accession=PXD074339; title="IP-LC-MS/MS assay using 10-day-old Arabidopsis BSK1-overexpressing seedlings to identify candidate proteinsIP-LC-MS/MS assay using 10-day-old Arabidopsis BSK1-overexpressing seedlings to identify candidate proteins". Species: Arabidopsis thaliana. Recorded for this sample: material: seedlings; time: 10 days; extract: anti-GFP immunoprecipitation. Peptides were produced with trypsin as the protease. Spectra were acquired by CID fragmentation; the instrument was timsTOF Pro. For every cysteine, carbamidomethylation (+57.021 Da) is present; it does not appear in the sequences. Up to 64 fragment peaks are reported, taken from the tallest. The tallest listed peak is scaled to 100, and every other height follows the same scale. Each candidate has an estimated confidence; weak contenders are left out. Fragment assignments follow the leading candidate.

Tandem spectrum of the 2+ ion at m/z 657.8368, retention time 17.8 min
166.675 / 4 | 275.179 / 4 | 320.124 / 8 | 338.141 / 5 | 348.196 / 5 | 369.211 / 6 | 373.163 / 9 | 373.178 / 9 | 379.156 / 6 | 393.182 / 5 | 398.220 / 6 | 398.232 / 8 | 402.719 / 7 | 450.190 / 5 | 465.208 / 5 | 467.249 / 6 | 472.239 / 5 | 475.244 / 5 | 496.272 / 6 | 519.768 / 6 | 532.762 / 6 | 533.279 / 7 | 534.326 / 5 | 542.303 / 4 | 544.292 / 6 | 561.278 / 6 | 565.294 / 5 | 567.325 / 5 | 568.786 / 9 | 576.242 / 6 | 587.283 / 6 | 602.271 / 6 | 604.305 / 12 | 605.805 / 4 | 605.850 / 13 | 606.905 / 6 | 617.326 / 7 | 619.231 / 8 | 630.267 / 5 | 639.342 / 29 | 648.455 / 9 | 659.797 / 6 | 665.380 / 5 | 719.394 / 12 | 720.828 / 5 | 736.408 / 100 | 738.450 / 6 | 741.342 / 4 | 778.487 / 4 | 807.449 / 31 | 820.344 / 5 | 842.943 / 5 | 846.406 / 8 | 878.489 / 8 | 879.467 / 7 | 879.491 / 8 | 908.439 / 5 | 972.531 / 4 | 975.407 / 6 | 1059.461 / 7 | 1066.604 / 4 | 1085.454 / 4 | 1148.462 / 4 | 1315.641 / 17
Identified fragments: {"y7": 736.41, "y8": 807.45, "y9": 878.49, "y9 isotope": 879.49, "b6-H2O": 561.28, "b3": 338.14, "y5": 542.30}
Peptide: YSSVAAPPPSNPK
Estimated probability: 99%
Next best: -
Monoisotopic mass: 1313.6616 Da; Precursor mass error: -1.9 ppm; Bond coverage: 5 of 12; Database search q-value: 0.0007